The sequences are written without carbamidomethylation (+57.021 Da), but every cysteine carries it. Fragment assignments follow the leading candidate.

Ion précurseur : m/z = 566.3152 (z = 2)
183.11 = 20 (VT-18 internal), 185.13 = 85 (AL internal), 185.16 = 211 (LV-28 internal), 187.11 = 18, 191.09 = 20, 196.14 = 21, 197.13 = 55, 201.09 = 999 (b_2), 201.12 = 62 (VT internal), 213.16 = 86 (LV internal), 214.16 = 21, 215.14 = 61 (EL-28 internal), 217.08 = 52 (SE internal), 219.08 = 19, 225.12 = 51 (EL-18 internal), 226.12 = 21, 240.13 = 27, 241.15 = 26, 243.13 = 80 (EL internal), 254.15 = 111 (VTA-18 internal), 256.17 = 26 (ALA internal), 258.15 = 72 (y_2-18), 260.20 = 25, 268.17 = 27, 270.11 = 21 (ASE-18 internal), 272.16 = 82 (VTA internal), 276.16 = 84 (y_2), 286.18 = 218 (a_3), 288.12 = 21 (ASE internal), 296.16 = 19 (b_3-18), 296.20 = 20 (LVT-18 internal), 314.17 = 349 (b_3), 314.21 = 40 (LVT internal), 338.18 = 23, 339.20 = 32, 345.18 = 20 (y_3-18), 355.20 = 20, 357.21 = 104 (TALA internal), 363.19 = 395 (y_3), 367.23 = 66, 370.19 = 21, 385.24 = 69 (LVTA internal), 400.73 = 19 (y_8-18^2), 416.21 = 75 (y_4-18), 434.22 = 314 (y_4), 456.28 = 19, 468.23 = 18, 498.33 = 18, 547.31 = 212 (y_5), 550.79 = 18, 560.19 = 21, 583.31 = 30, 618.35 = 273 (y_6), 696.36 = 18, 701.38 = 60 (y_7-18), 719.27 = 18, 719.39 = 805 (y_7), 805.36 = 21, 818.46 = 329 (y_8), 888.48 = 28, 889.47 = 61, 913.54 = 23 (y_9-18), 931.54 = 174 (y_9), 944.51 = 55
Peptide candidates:
1) AELVTALASEK: 99%
PTMs: none
Bonds covered: 8 of 10
Species: Leishmania mexicana

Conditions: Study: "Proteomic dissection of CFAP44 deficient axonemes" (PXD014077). Organism: Leishmania mexicana MHOM/GT/2001/U1103. Conditions of this sample: strain: MHOM/GT/2001/U1103 Cas9 T7; material: flagellar skeletons (axonemes) of promastigotes; genotype: parental (Cas9 T7); extract: detergent- and salt-insoluble flagellar skeleton fraction. The protease used was trypsin. Instrument: Q Exactive, HCD.